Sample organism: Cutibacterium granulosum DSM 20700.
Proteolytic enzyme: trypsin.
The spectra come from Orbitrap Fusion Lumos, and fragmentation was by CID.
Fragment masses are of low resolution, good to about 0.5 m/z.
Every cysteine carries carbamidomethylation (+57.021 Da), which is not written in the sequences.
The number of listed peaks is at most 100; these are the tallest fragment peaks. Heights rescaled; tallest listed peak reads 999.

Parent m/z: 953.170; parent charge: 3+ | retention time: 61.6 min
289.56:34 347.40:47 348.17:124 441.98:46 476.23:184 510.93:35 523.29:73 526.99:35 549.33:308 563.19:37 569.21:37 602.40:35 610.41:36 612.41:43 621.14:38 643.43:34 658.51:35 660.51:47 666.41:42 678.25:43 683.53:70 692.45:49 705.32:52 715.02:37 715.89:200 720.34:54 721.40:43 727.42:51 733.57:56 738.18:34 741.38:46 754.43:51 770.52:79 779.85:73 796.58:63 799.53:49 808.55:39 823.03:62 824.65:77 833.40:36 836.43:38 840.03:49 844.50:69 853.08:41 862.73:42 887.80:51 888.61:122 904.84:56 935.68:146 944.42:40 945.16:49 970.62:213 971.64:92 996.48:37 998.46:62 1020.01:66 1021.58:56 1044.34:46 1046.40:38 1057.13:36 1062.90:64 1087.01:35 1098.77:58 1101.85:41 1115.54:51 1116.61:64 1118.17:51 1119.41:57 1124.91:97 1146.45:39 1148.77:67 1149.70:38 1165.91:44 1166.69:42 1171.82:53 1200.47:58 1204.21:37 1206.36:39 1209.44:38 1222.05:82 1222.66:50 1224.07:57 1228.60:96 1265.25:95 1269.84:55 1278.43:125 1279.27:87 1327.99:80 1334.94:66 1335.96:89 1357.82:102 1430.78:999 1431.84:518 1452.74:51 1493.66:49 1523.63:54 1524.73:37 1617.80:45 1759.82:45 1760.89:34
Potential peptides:
* EGLDLPEVSLVAILDADKEGFLRSDR	90%
Elemental formula: C125H205N33O43 | Monoisotopic mass: 2856.4869 Da | Matched intensity: 4% | Cleavages seen: 4 of 25 | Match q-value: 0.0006 | Neutral mass: 2856.488 Da | Residues the ladder does not order: E1-G2, L3-D4, L5-E7, V8-A16, D17-R26
What each peak is: 754.43 -> b7; 1222.05 -> y22++; 1222.66 -> y10; 1335.96 -> y24++